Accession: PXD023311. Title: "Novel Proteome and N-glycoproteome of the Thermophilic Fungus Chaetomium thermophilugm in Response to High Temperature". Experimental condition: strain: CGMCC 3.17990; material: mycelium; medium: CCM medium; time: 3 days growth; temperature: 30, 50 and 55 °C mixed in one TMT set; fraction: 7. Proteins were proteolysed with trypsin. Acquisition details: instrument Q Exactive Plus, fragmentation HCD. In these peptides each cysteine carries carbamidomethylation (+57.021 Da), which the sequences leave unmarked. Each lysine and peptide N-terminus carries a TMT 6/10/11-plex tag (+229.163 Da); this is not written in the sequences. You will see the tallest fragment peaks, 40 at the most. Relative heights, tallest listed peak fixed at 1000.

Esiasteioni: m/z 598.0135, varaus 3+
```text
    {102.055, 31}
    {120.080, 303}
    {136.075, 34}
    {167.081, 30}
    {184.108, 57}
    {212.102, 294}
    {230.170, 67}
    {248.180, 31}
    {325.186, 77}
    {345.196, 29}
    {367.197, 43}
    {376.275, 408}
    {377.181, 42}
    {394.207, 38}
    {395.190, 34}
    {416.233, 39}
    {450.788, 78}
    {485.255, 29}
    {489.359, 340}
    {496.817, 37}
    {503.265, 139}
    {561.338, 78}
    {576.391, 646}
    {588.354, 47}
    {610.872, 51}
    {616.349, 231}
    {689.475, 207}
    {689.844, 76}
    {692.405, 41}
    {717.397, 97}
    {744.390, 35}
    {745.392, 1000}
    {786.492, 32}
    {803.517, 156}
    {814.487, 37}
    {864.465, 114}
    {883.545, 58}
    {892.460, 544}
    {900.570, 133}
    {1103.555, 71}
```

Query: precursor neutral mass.
1791.019 Da; that is (m/z − 1.00728) times 3.

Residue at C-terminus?
Lysine, i.e. K.

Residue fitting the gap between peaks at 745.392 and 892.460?
Between the peaks lies a gap of 147.068, matching phenylalanine (F), for which the residue mass is 147.068.

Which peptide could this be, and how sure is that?
DASLEFPNLSIK
Match confidence: 0.99

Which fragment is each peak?
immonium E (102.055), immonium F (120.080), int. PN-28 (184.108), int. PN (212.102), whole tag (230.170), int. PNL (325.186), b1 (345.196), y1 (376.275), b2 (416.233), y6^2+ (450.788), b3-18 (485.255), y2 (489.359), b3 (503.265), y3 (576.391), a4 (588.354), b4 (616.349), y4 (689.475), a5 (717.397), b5 (745.392), y5-17 (786.492), y5 (803.517), a6 (864.465), y6-17 (883.545), b6 (892.460), y6 (900.570), b8 (1103.555)

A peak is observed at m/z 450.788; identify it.
m/z: 450.788 | Ion: y6^2+ | Description: the last 6 residues (PNLSIK), charge 2+

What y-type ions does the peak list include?
y1, y2, y3, y4, y5 and y6.

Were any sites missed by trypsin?
No missed sites.